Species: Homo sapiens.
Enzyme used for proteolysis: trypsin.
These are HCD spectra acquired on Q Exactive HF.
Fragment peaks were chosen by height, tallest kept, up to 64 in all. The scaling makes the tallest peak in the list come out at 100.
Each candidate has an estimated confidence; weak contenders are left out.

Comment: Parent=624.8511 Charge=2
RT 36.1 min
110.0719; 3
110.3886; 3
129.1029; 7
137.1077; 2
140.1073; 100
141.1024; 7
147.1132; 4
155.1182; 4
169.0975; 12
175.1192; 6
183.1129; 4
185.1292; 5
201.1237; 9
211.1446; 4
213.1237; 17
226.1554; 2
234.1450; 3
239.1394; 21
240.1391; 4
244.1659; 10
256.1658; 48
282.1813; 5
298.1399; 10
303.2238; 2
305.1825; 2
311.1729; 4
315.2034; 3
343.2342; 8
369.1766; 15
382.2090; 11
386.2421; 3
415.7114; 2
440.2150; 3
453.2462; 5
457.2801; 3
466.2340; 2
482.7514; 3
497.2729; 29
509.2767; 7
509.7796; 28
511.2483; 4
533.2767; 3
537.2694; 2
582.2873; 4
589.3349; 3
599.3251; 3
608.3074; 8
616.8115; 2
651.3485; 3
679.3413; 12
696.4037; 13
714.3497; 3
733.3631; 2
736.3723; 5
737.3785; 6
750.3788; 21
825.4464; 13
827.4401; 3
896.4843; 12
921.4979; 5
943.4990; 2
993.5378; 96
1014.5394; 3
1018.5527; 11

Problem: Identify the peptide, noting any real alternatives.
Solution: {"AK(+56.03)PAEAPAAAAPK": "high"}

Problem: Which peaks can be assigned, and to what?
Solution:
* 993.5378 = y11
* 256.1658 = b2
* 497.2729 = y11^2+
* 239.1394 = b2-17
* 369.1766 = internal PAEA
* 825.4464 = y9
* 696.4037 = y8
* 896.4843 = y10
* 382.2090 = internal PAAAA
* 298.1399 = internal PAE
* 244.1659 = y2
* 129.1029 = y1-18
* 311.1729 = internal APAA
* 147.1132 = y1
* 315.2034 = y3
* 457.2801 = y5
* 386.2421 = y4
* 589.3349 = y12^2+
* 226.1554 = y2-18
* 466.2340 = internal PAEAP
* 537.2694 = internal PAEAPA

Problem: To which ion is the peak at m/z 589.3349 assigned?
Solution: What appears at m/z 589.3349 is y12^2+, namely the last 12 residues (KPAEAPAAAAPK), charge 2+.

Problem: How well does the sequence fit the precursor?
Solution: Calc. m/z 624.8510, error +0.2 ppm.

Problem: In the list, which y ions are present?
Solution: y1, y2, y3, y4, y5, y8, y9, y10, y11 and y12.

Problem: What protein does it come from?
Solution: Dihydrolipoyllysine-residue succinyltransferase component of 2-oxoglutarate dehydrogenase complex, mitochondrial (DLST, P36957), residues 153 to 165.